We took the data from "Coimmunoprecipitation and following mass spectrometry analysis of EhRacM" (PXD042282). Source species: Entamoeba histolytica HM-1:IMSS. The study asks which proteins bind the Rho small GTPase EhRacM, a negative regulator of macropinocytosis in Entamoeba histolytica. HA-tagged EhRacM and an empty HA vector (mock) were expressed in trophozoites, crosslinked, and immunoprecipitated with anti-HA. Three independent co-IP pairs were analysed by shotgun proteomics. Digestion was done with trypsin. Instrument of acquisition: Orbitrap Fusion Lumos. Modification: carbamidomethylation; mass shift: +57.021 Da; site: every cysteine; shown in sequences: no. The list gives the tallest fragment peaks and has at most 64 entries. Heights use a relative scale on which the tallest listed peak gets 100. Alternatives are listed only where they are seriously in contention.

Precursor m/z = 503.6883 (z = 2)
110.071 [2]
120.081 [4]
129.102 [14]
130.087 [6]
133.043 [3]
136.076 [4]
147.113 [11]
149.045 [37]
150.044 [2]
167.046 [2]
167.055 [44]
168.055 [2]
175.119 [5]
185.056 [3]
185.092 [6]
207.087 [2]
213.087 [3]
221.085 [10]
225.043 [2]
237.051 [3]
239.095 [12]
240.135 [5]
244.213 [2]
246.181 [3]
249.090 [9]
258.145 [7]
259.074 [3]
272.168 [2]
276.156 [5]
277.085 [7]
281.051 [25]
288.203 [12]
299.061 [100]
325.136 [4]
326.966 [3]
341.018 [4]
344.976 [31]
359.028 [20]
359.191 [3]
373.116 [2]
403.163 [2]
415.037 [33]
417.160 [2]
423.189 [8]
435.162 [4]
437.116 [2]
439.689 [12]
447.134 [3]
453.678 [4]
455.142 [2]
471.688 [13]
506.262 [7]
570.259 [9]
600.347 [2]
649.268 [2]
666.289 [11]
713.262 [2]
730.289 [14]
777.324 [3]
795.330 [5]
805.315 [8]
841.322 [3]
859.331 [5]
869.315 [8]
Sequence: M(ox)ECFM(ox)EK - 99%
PTMs: oxidation on M1 and oxidation on M5
Molecular formula: C40H63N9O15S3
Theoretical neutral mass: 1005.3606 Da
Precursor mass error: +1.5 ppm
Matched intensity: 27%
Bonds covered: 6 of 6
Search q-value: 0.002
Protein: Coated vesicle membrane protein, putative (EHI_096210, A0A8U0WPR5)
Position in protein: 25-31
Organism: Entamoeba histolytica
Neutral mass: 1005.362 Da
Fragment annotation:
110.071 [2] <unknown>
120.081 [4] <immonium F>
129.102 [14] <y1-18>
130.087 [6] <y1-17>
133.043 [3] <immonium C(cam)>
136.076 [4] <unknown>
147.113 [11] <y1>
149.045 [37] <unknown>
150.044 [2] <unknown>
167.046 [2] <unknown>
167.055 [44] <unknown>
168.055 [2] <unknown>
175.119 [5] <unknown>
185.056 [3] <unknown>
185.092 [6] <unknown>
207.087 [2] <unknown>
213.087 [3] <b2-64>
221.085 [10] <unknown>
225.043 [2] <unknown>
237.051 [3] <unknown>
239.095 [12] <unknown>
240.135 [5] <unknown>
244.213 [2] <unknown>
246.181 [3] <unknown>
249.090 [9] <a2>
258.145 [7] <y2-18>
259.074 [3] <b2-18>
272.168 [2] <unknown>
276.156 [5] <y2>
277.085 [7] <b2>
281.051 [25] <unknown>
288.203 [12] <unknown>
299.061 [100] <unknown>
325.136 [4] <unknown>
326.966 [3] <unknown>
341.018 [4] <unknown>
344.976 [31] <unknown>
359.028 [20] <unknown>
359.191 [3] <y3-64>
373.116 [2] <b3-64>
403.163 [2] <unknown>
415.037 [33] <unknown>
417.160 [2] <unknown>
423.189 [8] <y3>
435.162 [4] <unknown>
437.116 [2] <b3>
439.689 [12] <unknown>
447.134 [3] <unknown>
453.678 [4] <unknown>
455.142 [2] <unknown>
471.688 [13] <prec-64(2+)>
506.262 [7] <y4-64>
570.259 [9] <y4>
600.347 [2] <unknown>
649.268 [2] <unknown>
666.289 [11] <y5-64>
713.262 [2] <y5-17>
730.289 [14] <y5>
777.324 [3] <unknown>
795.330 [5] <y6-64>
805.315 [8] <unknown>
841.322 [3] <y6-18>
859.331 [5] <y6>
869.315 [8] <unknown>